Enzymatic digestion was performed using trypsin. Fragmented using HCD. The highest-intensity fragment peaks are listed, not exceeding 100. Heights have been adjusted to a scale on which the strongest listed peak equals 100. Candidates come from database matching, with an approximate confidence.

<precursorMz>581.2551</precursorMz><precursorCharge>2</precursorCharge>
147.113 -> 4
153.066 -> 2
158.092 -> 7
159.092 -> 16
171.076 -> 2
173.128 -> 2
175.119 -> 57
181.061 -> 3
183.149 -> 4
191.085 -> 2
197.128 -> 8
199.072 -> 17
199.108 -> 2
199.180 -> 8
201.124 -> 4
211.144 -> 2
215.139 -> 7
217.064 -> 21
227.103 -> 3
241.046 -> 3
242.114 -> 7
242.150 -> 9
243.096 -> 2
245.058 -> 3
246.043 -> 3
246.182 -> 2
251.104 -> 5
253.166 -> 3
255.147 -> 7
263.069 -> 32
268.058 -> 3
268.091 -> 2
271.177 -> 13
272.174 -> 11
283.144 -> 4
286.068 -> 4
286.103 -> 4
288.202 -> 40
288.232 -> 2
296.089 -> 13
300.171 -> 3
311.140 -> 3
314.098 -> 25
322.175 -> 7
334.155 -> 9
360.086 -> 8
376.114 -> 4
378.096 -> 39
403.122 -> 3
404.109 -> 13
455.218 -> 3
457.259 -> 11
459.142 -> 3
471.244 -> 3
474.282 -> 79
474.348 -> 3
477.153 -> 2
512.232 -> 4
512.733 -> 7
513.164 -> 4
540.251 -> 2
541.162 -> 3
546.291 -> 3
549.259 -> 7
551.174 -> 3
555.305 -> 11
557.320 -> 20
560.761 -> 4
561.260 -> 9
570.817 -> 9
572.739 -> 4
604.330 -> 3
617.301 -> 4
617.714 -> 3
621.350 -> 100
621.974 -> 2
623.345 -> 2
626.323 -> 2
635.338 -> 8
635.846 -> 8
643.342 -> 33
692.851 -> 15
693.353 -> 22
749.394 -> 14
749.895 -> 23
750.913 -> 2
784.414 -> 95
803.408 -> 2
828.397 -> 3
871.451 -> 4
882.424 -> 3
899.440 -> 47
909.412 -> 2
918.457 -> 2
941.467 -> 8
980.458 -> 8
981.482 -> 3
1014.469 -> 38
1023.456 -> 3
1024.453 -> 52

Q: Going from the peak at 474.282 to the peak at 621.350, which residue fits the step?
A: The spacing comes out at 147.068. That corresponds to phenylalanine (F), residue mass 147.068.

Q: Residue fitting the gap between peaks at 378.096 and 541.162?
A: The step is 163.066; tyrosine (Y) has residue mass 163.063 and matches it.

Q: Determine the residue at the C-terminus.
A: That is arginine (R).

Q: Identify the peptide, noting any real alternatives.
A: M[Oxidation]DDYFWLR
Confidence: 0.99
Close rivals: none

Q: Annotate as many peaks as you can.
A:
158.092 → y1-NH3
159.092 → Imm-W
175.119 → y1
199.072 → b2-CH4SO
245.058 → b2-H2O
263.069 → b2
271.177 → y2-NH3
272.174 → WL-CO internal
283.144 → YF-CO internal
288.202 → y2
300.171 → WL internal
311.140 → YF internal
314.098 → b3-CH4SO
334.155 → FW internal
360.086 → b3-H2O
378.096 → b3
457.259 → y3-NH3
474.282 → y3
513.164 → a4
541.162 → b4
549.259 → prec-CH4SO^2
572.739 → prec-NH3^2
604.330 → y4-NH3
621.350 → y4
784.414 → y5
899.440 → y6
1014.469 → y7

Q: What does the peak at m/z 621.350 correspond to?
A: Identity of m/z 621.350: y4 - the last 4 residues (FWLR), charge 1+.

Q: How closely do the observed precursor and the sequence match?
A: Calculated m/z: 581.2553; error: -0.4 ppm.

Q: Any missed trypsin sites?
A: Missed cleavages: none.